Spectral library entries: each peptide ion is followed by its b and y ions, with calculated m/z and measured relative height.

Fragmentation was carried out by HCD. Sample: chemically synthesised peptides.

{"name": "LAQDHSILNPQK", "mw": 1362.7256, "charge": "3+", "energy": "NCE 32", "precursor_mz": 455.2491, "msms": {"625.828": [100, "y11++"], "372.224": [95, "y3"], "799.467": [33, "y7"], "599.351": [27, "y5"], "765.389": [27, "b7"], "468.767": [26, "y8++"], "185.128": [26, "b2"], "486.267": [24, "y4"], "652.305": [22, "b6"], "147.113": [22, "y1"], "526.280": [16, "y9++"], "712.435": [14, "y6"], "590.309": [13, "y10++"], "936.526": [10, "y8"], "1051.553": [10, "y9"], "275.171": [10, "y2"], "992.516": [5, "b9"], "609.317": [4, "b11++"], "878.473": [4, "b8"], "326.656": [3, "b6++"], "283.140": [1, "b5++"], "186.616": [1, "y3++"]}}

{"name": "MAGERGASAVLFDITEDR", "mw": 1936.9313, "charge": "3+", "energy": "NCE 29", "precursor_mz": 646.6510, "msms": {"895.416": [100, "y7"], "930.446": [99, "b10"], "748.347": [91, "y6"], "831.378": [59, "b9"], "520.236": [53, "y4"], "633.320": [51, "y5"], "633.322": [51, "y11++"], "1043.530": [42, "b11"], "1008.500": [32, "y8"], "465.727": [17, "b10++"], "416.193": [15, "b9++"], "419.188": [13, "y3"], "175.119": [13, "y1"], "868.434": [12, "y16++"], "290.146": [11, "y2"], "1305.626": [10, "b13"], "903.953": [9, "y17++"], "824.904": [9, "b16++"], "522.269": [7, "b11++"], "653.316": [6, "b13++"], "448.211": [5, "y7++"], "673.309": [4, "b7"], "504.753": [4, "y8++"], "203.085": [3, "b2"], "709.858": [2, "b14++"], "317.164": [2, "y5++"], "1107.568": [2, "y9"], "380.674": [2, "b8++"], "589.806": [2, "y10++"], "1190.599": [2, "b12"], "595.803": [1, "b12++"], "839.923": [1, "y15++"], "775.402": [1, "y14++"]}}

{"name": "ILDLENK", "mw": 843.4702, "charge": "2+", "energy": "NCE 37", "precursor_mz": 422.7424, "msms": {"261.156": [100, "y2"], "618.309": [36, "y5"], "503.282": [27, "y4"], "390.198": [20, "y3"], "147.113": [19, "y1"], "731.393": [18, "y6"], "342.202": [16, "b3"], "227.175": [10, "b2"], "252.145": [1, "y4++"]}}

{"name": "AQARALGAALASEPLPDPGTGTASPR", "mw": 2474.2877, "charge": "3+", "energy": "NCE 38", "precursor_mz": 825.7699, "msms": {"843.432": [100, "y9"], "810.458": [41, "b9"], "422.220": [22, "y9++"], "1055.512": [16, "y11"], "405.733": [13, "b9++"], "739.421": [12, "b8"], "1210.654": [12, "b13"], "1265.648": [11, "y13"], "923.542": [9, "b10"], "370.214": [8, "b8++"], "588.310": [7, "y6"], "746.379": [7, "y8"], "272.172": [6, "y2"], "994.579": [5, "b11"], "528.259": [5, "y11++"], "462.275": [5, "b10++"], "611.362": [4, "b6"], "689.358": [4, "y7"], "430.241": [3, "y4"], "359.204": [3, "y3"], "200.103": [3, "b2"], "427.241": [3, "b4"], "958.459": [3, "y10"], "1081.611": [3, "b12"], "668.384": [3, "b7"], "498.278": [2, "b5"], "531.289": [2, "y5"], "1420.791": [2, "b15"], "175.119": [2, "y1"], "479.733": [2, "y10++"], "584.801": [1, "y12++"], "497.793": [1, "b11++"], "1168.596": [1, "y12"], "334.696": [1, "b7++"], "271.140": [1, "b3"], "541.309": [1, "b12++"], "1481.723": [1, "y15"], "306.185": [1, "b6++"], "1632.870": [1, "b17"], "1307.707": [1, "b14"], "633.328": [1, "y13++"], "266.148": [1, "y5++"]}}

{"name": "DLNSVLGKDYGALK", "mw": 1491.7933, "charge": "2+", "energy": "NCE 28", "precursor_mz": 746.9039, "msms": {"964.546": [100, "y9"], "851.462": [78, "y8"], "632.848": [56, "y12++"], "551.319": [41, "y5"], "430.193": [34, "b4"], "147.113": [28, "y1"], "689.390": [26, "y13++"], "942.489": [26, "b9"], "260.197": [22, "y2"], "1063.615": [21, "y10"], "343.161": [21, "b3"], "229.118": [20, "b2"], "529.262": [20, "b5"], "575.827": [18, "y11++"], "1150.647": [18, "y11"], "666.346": [17, "y6"], "1233.611": [12, "b12"], "388.255": [11, "y4"], "794.441": [11, "y7"], "642.346": [9, "b6"], "532.311": [9, "y10++"], "1264.690": [6, "y12"], "1346.695": [6, "b13"], "331.234": [5, "y3"], "414.235": [4, "b8++"], "581.791": [4, "b11++"], "482.777": [4, "y9++"], "699.367": [4, "b7"], "1162.574": [3, "b11"], "617.309": [2, "b12++"]}}

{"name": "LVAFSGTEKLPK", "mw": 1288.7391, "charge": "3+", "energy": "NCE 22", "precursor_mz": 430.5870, "msms": {"539.301": [100, "y10++"], "430.248": [37, "y8++"], "213.160": [18, "b2"], "588.835": [18, "y11++"], "503.782": [11, "y9++"], "859.488": [5, "y8"], "147.113": [5, "y1"], "244.166": [3, "y2"], "772.456": [3, "y7"]}}

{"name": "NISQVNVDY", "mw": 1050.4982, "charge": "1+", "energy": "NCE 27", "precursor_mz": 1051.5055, "msms": {"542.293": [100, "b5"], "228.134": [93, "b2"], "755.405": [82, "b7"], "443.225": [61, "b4"], "315.166": [48, "b3"], "656.336": [39, "b6"], "609.288": [12, "y5"], "870.432": [9, "b8"], "297.108": [7, "y2"], "510.219": [6, "y4"], "824.378": [6, "y7"], "396.177": [6, "y3"], "182.081": [1, "y1"]}}

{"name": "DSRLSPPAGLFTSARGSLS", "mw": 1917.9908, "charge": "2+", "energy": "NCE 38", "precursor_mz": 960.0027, "msms": {"902.489": [100, "y18++"], "680.865": [39, "y14++"], "359.167": [29, "b3"], "559.283": [25, "b5"], "1360.722": [20, "y14"], "1263.669": [15, "y13"], "994.532": [13, "b10"], "881.448": [12, "b9"], "858.973": [11, "y17++"], "778.913": [9, "b15++"], "1095.579": [9, "y11"], "925.474": [8, "y9"], "907.481": [8, "b18++"], "778.405": [8, "y8"], "472.251": [7, "b4"], "203.066": [7, "b2"], "497.769": [6, "b10++"], "824.426": [6, "b8"], "677.358": [6, "y7"], "1141.600": [5, "b11"], "1447.754": [5, "y15"], "1166.616": [5, "y12"], "850.939": [5, "b17++"], "590.326": [5, "y6"], "632.338": [4, "y13++"], "219.134": [4, "y2"], "571.304": [4, "b11++"], "1038.558": [4, "y10"], "656.336": [3, "b6"], "621.828": [3, "b12++"], "519.289": [3, "y5"], "807.423": [3, "b16++"], "441.227": [2, "b9++"], "1242.648": [2, "b12"], "1400.717": [2, "b14"], "106.050": [1, "y1"]}}

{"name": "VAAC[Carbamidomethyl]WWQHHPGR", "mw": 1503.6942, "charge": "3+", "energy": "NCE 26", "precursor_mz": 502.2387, "msms": {"667.802": [100, "y10++"], "703.320": [72, "y11++"], "329.193": [26, "y3"], "171.113": [26, "b2"], "632.283": [26, "y9++"], "552.268": [23, "y8++"], "466.252": [13, "y4"], "459.228": [12, "y7++"], "603.311": [7, "y5"], "242.150": [6, "b3"], "917.449": [6, "y7"], "731.370": [5, "y6"], "175.119": [2, "y1"], "1103.528": [2, "y8"]}}

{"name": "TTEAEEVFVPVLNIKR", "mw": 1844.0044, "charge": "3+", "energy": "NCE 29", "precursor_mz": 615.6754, "msms": {"839.546": [100, "y7"], "420.277": [39, "y7++"], "1085.683": [14, "y9"], "203.103": [14, "b2"], "938.615": [11, "y8"], "643.425": [10, "y5"], "821.962": [8, "y14++"], "757.440": [8, "y13++"], "760.336": [7, "b7"], "469.811": [6, "y8++"], "530.341": [5, "y4"], "742.493": [5, "y6"], "543.345": [4, "y9++"], "592.879": [4, "y10++"], "721.922": [4, "y12++"], "661.268": [4, "b6"], "657.401": [4, "y11++"], "907.404": [4, "b8"], "332.145": [3, "b3"], "1184.751": [3, "y10"], "403.182": [3, "b4"], "532.225": [1, "b5"], "322.216": [1, "y5++"], "1313.794": [1, "y11"], "303.214": [1, "y2"], "416.298": [1, "y3"], "371.750": [1, "y6++"], "872.486": [1, "y15++"], "1006.473": [1, "b9"]}}

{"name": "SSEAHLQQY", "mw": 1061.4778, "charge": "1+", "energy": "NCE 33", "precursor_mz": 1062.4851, "msms": {"512.210": [100, "b5"], "625.294": [76, "b6"], "753.353": [38, "b7"], "688.341": [18, "y5"], "881.411": [16, "b8"], "759.378": [6, "y6"], "375.151": [6, "b4"], "310.140": [6, "y2"], "304.114": [4, "b3"], "438.198": [3, "y3"], "182.081": [2, "y1"], "551.282": [2, "y4"], "888.421": [2, "y7"], "175.071": [1, "b2"]}}

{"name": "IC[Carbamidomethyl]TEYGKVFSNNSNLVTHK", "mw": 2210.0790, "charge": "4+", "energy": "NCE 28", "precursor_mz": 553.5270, "msms": {"700.006": [100, "y18+++"], "274.122": [63, "b2"], "646.662": [60, "y17+++"], "484.288": [55, "y4"], "549.768": [51, "b9++"], "711.415": [47, "y6"], "772.913": [45, "y14++"], "385.219": [42, "y3"], "597.372": [42, "y5"], "854.444": [33, "y15++"], "147.113": [32, "y1"], "680.354": [24, "y12++"], "650.306": [22, "b11++"], "798.447": [20, "y7"], "630.820": [18, "y11++"], "399.727": [18, "y7++"], "284.172": [16, "y2"], "504.212": [13, "b4"], "807.865": [12, "b14++"], "688.998": [11, "b18+++"], "918.966": [11, "y16++"], "569.965": [11, "y15+++"], "707.327": [10, "b12++"], "356.211": [9, "y6++"], "456.749": [9, "y8++"], "750.843": [8, "b13++"], "557.286": [8, "y10++"], "476.234": [7, "b8++"]}}

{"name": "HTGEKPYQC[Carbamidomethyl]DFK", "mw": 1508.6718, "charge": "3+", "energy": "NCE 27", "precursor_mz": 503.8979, "msms": {"608.756": [100, "b10++"], "294.181": [97, "y2"], "686.814": [40, "y11++"], "239.114": [21, "b2"], "957.413": [19, "y7"], "479.210": [18, "y7++"], "636.290": [17, "y10++"], "147.113": [16, "y1"], "682.290": [9, "b11++"], "553.273": [9, "b5"], "697.297": [7, "y5"], "425.178": [7, "b4"], "860.361": [6, "y6"], "569.239": [6, "y4"], "543.258": [4, "y8++"], "407.198": [2, "b7++"], "551.243": [2, "b9++"], "325.666": [2, "b6++"], "471.227": [2, "b8++"], "813.389": [1, "b7"], "296.135": [1, "b3"], "409.208": [1, "y3"], "1085.508": [1, "y8"], "607.779": [1, "y9++"], "941.448": [1, "b8"]}}

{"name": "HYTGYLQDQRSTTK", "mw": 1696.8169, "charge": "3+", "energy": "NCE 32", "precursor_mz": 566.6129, "msms": {"699.355": [100, "y12++"], "780.886": [71, "y13++"], "301.130": [68, "b2"], "360.704": [52, "y6++"], "622.262": [35, "b5"], "147.113": [29, "y1"], "648.831": [22, "y11++"], "835.427": [19, "y7"], "776.363": [17, "b13++"], "978.432": [17, "b8"], "735.346": [16, "b6"], "720.400": [16, "y6"], "963.485": [14, "y8"], "248.160": [9, "y2"], "725.839": [8, "b12++"], "459.199": [8, "b4"], "538.788": [7, "y9++"], "482.246": [7, "y8++"], "631.799": [7, "b10++"], "402.177": [6, "b3"], "620.320": [4, "y10++"], "349.208": [4, "y3"], "1076.569": [3, "y9"]}}